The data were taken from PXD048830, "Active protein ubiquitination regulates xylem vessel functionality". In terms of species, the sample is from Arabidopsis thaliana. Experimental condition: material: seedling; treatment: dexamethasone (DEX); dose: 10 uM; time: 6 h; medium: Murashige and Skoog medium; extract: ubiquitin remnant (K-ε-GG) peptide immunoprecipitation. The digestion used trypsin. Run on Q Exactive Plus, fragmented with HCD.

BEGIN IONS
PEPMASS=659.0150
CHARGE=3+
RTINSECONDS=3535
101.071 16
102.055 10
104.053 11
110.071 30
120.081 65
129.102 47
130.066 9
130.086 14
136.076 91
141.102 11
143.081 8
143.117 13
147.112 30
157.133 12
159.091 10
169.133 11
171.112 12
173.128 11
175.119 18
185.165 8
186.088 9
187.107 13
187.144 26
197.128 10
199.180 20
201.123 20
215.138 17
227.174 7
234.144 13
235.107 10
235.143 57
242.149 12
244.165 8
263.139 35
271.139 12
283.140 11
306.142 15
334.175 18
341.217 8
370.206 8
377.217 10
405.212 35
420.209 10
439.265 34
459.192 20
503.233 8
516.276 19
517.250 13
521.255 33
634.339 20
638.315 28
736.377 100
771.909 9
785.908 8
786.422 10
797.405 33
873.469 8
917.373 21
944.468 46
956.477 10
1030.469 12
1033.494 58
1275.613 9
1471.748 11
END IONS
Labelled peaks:
mz,ion
120.081,immonium F
129.102,y1-H2O
130.086,y1-NH3
136.076,immonium Y
143.081,internal AA
143.117,internal AV-CO
147.112,y1
169.133,internal VP-CO
171.112,internal AV
186.088,internal NA
197.128,internal VP
234.144,y2
235.107,internal YA
235.143,a2
242.149,internal AAV
263.139,b2
283.140,internal PNA
306.142,internal YAA
334.175,b3
377.217,a4
405.212,b4
439.265,internal PVK(gg)
516.276,y5
517.250,y10^2+
638.315,y11^2+
736.377,y13^2+
785.908,y14^2+
1033.494,y10
1471.748,y13
Peptide call: VYAAVPVK(gg)PSDAFPNASK
P(correct): 99%
Other possibilities: none
Modified residues: a diglycine remnant of ubiquitin on K8
Molecular formula: C90H139N23O27
Precursor mass error: +1.1 ppm
Matched intensity: 60%
Backbone bonds with an ion: 9 of 17
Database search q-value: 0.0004
Residues whose order the peaks leave open: V1-Y2, P6-V7, P9-F13, P14-A16